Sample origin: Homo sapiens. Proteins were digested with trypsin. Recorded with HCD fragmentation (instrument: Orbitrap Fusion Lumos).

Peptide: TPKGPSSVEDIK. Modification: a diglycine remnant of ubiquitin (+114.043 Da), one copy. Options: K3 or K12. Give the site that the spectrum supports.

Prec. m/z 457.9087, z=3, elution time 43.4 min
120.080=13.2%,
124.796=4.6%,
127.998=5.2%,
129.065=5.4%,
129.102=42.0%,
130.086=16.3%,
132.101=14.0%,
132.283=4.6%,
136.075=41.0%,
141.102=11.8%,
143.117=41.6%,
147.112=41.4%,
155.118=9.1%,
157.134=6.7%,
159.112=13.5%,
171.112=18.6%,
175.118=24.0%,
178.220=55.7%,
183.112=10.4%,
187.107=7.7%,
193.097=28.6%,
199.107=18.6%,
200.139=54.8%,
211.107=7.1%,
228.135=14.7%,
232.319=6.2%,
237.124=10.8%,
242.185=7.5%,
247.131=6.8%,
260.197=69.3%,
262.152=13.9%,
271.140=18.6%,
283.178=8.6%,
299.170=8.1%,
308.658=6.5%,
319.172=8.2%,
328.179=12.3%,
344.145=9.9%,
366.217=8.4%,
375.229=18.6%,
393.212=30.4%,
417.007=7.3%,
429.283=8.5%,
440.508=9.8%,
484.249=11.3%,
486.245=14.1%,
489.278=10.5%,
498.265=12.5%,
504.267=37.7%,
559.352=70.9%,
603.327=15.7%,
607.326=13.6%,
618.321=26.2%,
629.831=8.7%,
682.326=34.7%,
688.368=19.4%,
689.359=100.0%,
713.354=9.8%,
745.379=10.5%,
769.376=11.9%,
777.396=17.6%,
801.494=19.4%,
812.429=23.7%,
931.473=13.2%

On the basis of y1 at 147.112, y2 at 260.197 and y4 at 504.267, the site that fits is K3, not K12. Site assignment: K3 (TPK[GG]GPSSVEDIK).

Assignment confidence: 99%
Fragment assignments:
| m/z | ion |
|---|---|
| 129.102 | y1-H2O |
| 130.086 | y1-NH3 |
| 147.112 | y1 |
| 171.112 | a2 |
| 199.107 | b2 |
| 242.185 | y2-H2O |
| 260.197 | y2 |
| 344.145 | internal-VED |
| 375.229 | y3 |
| 484.249 | internal-K[GG]GPS |
| 498.265 | b4 |
| 504.267 | y4 |
| 603.327 | y5 |
| 769.376 | b7 |
| 777.396 | y7 |
| 931.473 | y9 |
Probably mixed in: NLAENISR (2+), giving y1 175.118, b2 228.135, y2 262.152, b3 299.170, y4 489.278, y5 618.321, y6 689.359